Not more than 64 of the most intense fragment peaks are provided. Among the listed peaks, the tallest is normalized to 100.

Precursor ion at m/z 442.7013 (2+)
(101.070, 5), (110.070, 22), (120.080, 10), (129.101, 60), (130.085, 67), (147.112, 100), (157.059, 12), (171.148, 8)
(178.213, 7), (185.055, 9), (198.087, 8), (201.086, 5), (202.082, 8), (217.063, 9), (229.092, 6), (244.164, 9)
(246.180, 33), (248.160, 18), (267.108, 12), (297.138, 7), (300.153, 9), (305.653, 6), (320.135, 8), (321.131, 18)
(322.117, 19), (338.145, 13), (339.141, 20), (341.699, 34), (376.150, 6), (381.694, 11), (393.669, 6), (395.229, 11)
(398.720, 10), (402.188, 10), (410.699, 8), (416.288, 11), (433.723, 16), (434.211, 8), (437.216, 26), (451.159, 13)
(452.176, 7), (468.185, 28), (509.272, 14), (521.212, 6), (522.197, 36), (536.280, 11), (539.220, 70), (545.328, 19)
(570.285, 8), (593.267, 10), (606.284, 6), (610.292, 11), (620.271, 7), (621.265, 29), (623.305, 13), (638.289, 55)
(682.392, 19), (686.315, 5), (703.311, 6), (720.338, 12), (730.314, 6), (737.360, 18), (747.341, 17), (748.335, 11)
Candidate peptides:
1. M[+15.9949]NNNFTK (99%)
Modified residues: oxidation on M1 | Elemental formula: C36H57N11O13S | Precursor mass error: +2.5 ppm | Neutral mass: 883.388 Da
Fragment matches:
147.112,y1
248.160,y2
395.229,y3
509.272,y4
623.305,y5
737.360,y6
129.101,y1-18
130.085,y1-17
606.284,y5-17
720.338,y6-17
198.087,b2-64
410.699,p-64^2+
120.080,Imm-F

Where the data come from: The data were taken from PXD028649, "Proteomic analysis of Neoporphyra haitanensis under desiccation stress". In terms of species, the sample is from Pyropia haitanensis. The sample: material: thalli; treatment: hydrated (control). The digest was prepared with trypsin. Spectra from Orbitrap Fusion Lumos, fragmentation method HCD.